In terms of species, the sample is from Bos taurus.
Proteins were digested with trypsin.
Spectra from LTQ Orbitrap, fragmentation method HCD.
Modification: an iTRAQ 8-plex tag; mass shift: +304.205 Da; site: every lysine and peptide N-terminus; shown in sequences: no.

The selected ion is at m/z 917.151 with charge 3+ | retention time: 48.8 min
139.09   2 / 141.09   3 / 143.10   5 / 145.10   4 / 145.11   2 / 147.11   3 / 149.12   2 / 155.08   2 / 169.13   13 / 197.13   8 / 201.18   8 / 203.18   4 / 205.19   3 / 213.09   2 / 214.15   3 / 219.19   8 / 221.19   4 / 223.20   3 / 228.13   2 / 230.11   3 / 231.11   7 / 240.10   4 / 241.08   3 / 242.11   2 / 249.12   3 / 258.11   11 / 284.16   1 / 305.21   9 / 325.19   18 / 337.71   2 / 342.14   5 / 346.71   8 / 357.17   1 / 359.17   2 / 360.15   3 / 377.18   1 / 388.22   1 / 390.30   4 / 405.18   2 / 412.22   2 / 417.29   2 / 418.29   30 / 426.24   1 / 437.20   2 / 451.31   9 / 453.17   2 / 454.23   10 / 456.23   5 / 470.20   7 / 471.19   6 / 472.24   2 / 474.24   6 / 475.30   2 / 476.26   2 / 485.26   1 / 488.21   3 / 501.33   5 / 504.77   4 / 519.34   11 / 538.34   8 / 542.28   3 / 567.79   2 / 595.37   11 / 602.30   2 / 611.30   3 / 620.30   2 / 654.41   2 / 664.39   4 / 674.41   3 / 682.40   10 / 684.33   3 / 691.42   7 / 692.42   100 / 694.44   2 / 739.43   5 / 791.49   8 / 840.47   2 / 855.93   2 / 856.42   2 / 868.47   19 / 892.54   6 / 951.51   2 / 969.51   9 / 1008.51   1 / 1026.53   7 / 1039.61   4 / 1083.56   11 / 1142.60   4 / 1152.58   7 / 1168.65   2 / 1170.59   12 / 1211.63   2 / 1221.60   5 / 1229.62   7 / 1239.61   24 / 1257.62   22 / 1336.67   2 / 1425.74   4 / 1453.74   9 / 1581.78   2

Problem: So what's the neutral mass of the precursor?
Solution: The value is 2748.431 Da, the product of (m/z − 1.00728) and 3.

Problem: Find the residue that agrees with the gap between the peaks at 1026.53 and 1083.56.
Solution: Spacing 57.03 -> glycine (G), residue mass 57.02.

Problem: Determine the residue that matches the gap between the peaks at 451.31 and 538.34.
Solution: Spacing 87.03 -> serine (S), residue mass 87.03.

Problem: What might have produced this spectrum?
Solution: ITYGETGGSSPVQEFTVPGSK 99%

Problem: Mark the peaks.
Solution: 155.08 (int PG), 169.13 (int PV-CO), 197.13 (int PV), 228.13 (int VQ), 230.11 (int QE-CO), 231.11 (int FT-H2O), 240.10 (int QE-H2O), 242.11 (int PGS), 249.12 (int FT), 258.11 (int QE), 284.16 (int SPV), 325.19 (int PVQ), 337.71 (y4-H2O 2+), 346.71 (y4 2+), 357.17 (int VQE), 390.30 (a1), 405.18 (int QEF), 418.29 (b1), 451.31 (y1), 454.23 (int PVQE), 501.33 (b2-H2O), 519.34 (b2), 538.34 (y2), 595.37 (y3), 654.41 (a3), 664.39 (b3-H2O), 674.41 (y4-H2O), 682.40 (b3), 692.42 (y4), 739.43 (b4), 791.49 (y5), 840.47 (a5), 868.47 (b5), 892.54 (y6), 951.51 (b6-H2O), 969.51 (b6), 1026.53 (b7), 1039.61 (y7), 1083.56 (b8), 1152.58 (b9-H2O), 1168.65 (y8), 1170.59 (b9), 1229.62 (a10), 1239.61 (b10-H2O), 1257.62 (b10), 1336.67 (b11-H2O), 1425.74 (a12), 1453.74 (b12)

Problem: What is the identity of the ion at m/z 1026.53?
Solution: At m/z 1026.53 the ion is b7, which denotes the first 7 residues (ITYGETG), charge 1+.

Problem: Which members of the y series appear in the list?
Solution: y1, y2, y3, y4, y5, y6, y7 and y8.

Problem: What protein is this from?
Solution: Fibronectin (FN1, P07589), residues 1572 to 1592.